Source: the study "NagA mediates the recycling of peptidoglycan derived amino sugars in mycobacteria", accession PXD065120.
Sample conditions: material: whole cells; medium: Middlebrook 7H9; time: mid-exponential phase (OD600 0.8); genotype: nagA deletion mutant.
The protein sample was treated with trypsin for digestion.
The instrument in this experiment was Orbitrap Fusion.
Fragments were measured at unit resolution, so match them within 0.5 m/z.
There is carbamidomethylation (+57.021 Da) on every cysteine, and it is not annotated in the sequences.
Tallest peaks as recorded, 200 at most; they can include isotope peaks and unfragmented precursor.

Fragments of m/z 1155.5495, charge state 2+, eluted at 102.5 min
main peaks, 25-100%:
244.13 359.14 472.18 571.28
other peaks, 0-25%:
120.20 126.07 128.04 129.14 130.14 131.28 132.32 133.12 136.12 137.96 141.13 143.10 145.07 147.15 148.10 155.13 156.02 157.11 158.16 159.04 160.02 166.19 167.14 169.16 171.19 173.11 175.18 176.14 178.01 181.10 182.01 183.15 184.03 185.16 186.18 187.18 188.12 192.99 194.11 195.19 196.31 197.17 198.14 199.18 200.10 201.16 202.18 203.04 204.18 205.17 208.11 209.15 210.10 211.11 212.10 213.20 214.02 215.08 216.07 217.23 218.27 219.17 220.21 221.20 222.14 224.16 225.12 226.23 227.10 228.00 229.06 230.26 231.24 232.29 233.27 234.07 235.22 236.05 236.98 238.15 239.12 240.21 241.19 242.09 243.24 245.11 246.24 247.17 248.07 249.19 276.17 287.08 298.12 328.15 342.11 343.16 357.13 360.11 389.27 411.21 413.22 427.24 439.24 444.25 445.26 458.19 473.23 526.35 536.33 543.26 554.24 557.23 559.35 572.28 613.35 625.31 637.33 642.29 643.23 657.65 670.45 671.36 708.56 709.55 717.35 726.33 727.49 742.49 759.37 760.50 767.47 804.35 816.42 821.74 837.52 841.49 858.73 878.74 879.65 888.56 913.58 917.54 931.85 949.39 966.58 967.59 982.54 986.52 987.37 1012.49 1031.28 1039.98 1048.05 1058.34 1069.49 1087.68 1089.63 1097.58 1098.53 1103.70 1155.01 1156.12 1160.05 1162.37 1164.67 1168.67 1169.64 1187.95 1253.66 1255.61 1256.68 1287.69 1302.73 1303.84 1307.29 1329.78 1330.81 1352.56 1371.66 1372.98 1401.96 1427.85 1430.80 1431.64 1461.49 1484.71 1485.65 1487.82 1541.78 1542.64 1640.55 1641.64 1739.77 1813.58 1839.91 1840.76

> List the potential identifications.
DQDIVVVGGGDSAMEEATFLTR, 99%

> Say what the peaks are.
| m/z | ion |
|---|---|
| 157.11 | y1-H2O |
| 175.18 | y1 |
| 226.23 | b2-H2O |
| 227.10 | b2-NH3 |
| 244.13 | b2 |
| 276.17 | y2 |
| 342.11 | b3-NH3 |
| 359.14 | b3 |
| 360.11 | b3 isotope |
| 389.27 | y3 |
| 444.25 | a4 |
| 472.18 | b4 |
| 473.23 | b4 isotope |
| 536.33 | y4 |
| 543.26 | a5 |
| 554.24 | b5-NH3 |
| 571.28 | b5 |
| 637.33 | y5 |
| 642.29 | a6 |
| 670.45 | b6 |
| 671.36 | b6 isotope |
| 708.56 | y6 |
| 709.55 | y6 isotope |
| 837.52 | y7 |
| 966.58 | y8 |
| 967.59 | y8 isotope |
| 1097.58 | y9 |
| 1098.53 | y9 isotope |
| 1168.67 | y10 |
| 1255.61 | y11 |
| 1256.68 | y11 isotope |
| 1352.56 | y12-H2O |
| 1484.71 | y14 |
| 1485.65 | y14 isotope |
| 1541.78 | y15 |
| 1542.64 | y15 isotope |

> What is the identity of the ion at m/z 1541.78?
The peak at m/z 1541.78 is y15: the last 15 residues (GGGDSAMEEATFLTR), charge 1+.